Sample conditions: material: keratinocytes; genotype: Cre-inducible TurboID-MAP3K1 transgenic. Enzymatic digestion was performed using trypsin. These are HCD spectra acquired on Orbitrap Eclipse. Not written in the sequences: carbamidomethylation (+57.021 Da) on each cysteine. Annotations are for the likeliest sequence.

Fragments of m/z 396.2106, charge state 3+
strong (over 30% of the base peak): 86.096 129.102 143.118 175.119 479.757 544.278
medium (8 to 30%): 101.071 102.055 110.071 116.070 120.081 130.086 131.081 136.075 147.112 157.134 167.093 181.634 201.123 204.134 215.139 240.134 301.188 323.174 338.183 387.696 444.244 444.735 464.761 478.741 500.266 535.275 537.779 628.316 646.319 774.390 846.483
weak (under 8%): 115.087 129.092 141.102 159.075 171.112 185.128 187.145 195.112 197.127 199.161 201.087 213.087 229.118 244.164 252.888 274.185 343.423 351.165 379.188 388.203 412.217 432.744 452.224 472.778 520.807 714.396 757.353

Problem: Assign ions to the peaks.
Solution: [(175.119, "y1 +R"), (323.174, "y5++"), (774.390, "y6 +E"), (387.696, "y6++"), (479.757, "y8++ +AL"), (544.278, "y9++ +E"), (229.118, "b2 +VE"), (628.316, "y5-NH3"), (757.353, "y6-NH3"), (535.275, "y9-H2O++"), (201.123, "a2"), (86.096, "immonium L/I"), (101.071, "immonium Q"), (102.055, "immonium E")]

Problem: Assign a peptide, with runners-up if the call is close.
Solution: VEALEQGRER
Conf.: confident, 99%

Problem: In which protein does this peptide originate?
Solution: TBC1 domain family member 2A (Tbc1d2, B1AVH7), residues 379 to 388.

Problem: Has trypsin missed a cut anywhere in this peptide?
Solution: 1 found, after R8.

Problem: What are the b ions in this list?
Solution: b2.